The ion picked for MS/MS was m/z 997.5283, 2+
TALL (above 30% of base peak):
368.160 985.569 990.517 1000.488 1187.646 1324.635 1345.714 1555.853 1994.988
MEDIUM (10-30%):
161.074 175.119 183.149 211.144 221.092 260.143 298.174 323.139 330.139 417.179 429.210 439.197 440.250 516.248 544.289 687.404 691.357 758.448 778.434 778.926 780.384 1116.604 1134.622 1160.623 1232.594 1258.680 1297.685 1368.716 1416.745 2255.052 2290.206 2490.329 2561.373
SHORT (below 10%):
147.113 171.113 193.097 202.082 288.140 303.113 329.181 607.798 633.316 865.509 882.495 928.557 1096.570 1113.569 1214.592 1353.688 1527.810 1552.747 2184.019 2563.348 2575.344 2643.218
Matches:
1. GYFAPLSAAMGGIAAQEVLK (very high)
Intensity explained: 32% | Bonds covered: 11 of 19 | From protein: E1 ubiquitin-activating enzyme (NEMVEDRAFT_v1g168765, A7SBV9) | Residues: 340-359 | Observed mass: 1993.042 Da
Peak labels: 147.113 y1, 687.404 y6, 758.448 y7, 985.569 y10, 1116.604 y11, 1187.646 y12, 1258.680 y13, 1345.714 y14, 1555.853 y16, 778.434 y16²⁺, 221.092 b2, 368.160 b3, 439.197 b4, 193.097 a2, 298.174 int. PLS, 440.250 int. PLSAA

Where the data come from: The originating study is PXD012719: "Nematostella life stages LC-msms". The material is from Nematostella vectensis. Digest: trypsin. The measurements were made on Q Exactive. Processing: isotope clusters collapsed and converted to charge 1; other peaks left as measured.